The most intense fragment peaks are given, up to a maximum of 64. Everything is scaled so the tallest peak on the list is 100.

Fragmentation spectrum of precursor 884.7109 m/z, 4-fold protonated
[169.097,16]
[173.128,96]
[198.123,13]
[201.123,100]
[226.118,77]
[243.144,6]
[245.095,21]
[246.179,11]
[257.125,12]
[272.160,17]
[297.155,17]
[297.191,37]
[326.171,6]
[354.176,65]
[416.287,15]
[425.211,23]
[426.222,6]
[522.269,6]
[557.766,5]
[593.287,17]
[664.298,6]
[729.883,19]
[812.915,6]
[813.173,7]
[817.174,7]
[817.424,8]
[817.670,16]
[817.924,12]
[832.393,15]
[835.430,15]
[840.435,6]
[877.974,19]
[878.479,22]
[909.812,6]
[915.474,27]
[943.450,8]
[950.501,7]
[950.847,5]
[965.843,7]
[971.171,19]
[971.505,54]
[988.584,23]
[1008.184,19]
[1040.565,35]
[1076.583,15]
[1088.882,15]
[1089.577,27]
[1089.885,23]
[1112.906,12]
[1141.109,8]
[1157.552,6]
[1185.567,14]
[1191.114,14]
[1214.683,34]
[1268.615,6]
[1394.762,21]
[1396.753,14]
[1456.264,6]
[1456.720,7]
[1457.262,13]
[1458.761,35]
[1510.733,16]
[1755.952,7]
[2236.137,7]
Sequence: TVAPQQPAPQHTEAPVEPAKPM[Oxidation]PEPSLFQGLVK
Est. probability: 90%
Lower-ranked matches: n/a
Formula: C159H251N41O48S; Share of listed intensity explained: 59%; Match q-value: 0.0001; Protein: Ribonuclease E (rne, Q9HZM8); Position in protein: 527-559; Organism: Pseudomonas aeruginosa; Precursor neutral mass: 3534.814 Da; Residues whose order the peaks leave open: T1-V2, P4-Q6, P7-H11, T12-A14, P15-E17, P18-K20, P21-M22, P23-E24, P25-Q29, G30-L31, V32-K33
Fragment ions: {"173.13": "a2", "201.12": "b2", "246.18": "y2", "272.16": "b3", "297.16": "internal-APQ", "297.19": "internal-PAK", "326.17": "internal-PVE", "354.18": "internal-PQQ", "416.29": "y4", "425.21": "internal-APQQ", "522.27": "internal-PQQPA", "729.88": "y13²⁺", "817.92": "b16-H2O²⁺", "877.97": "y16²⁺", "878.48": "y16²⁺ iso1", "971.17": "y27³⁺", "971.51": "y27³⁺ iso1", "988.58": "y9", "1040.57": "y19²⁺", "1088.88": "y30³⁺", "1191.11": "y22²⁺", "1214.68": "y11", "1394.76": "y13-CH4SO", "1456.26": "y27²⁺", "1456.72": "b14", "1458.76": "y13"}

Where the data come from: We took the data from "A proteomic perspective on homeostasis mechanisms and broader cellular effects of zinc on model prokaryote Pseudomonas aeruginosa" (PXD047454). Sample source (organism): Pseudomonas aeruginosa PAO1. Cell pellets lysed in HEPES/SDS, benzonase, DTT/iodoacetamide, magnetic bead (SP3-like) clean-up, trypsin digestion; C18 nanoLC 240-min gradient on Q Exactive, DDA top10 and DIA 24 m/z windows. Sample details: material: cells; medium: M9 minimal medium; time: 16 h (mid-log phase). Peptides were generated by digestion with trypsin. The data come from Q Exactive.